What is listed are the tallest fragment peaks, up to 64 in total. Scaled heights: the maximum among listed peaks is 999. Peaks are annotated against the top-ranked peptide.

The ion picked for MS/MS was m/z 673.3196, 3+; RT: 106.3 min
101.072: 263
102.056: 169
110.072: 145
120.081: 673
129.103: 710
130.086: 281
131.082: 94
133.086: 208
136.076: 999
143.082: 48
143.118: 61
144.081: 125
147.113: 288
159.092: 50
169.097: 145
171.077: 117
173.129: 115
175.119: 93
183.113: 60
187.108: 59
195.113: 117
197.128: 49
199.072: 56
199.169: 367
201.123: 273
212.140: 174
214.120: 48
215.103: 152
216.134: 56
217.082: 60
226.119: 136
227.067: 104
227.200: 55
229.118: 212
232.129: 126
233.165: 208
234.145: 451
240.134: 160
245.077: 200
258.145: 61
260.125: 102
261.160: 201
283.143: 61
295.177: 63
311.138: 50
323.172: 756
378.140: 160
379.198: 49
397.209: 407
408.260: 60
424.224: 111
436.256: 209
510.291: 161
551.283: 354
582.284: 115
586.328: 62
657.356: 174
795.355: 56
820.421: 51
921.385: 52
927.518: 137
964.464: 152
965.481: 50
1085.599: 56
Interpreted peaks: immonium Q at 101.07; immonium E at 102.06; immonium F at 120.08; y1-H2O at 129.10; y1-NH3 at 130.09; a1 at 131.08; immonium Y at 136.08; y1 at 147.11; y2-H2O at 216.13; a2 at 232.13; y2 at 234.15; b2 at 260.13; int PPQ at 323.17; y3-H2O at 379.20; y3 at 397.21; int YFL at 424.22; int PPQL at 436.26; y4 at 510.29; int PPQLD at 551.28; b5 at 582.28; y5 at 657.36; y6 at 820.42; y8 at 964.46
ID: [Carbamidomethyl]-TTPPQLDEDGSYFLYSK (confidence 0.65); other (confidence 0.35)

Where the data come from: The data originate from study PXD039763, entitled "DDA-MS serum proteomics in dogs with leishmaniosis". Derived from Canis lupus familiaris. The sample: material: serum; extract: SCX elution 100 mM NH4HCO3. Digested with trypsin. Instrument: Q Exactive.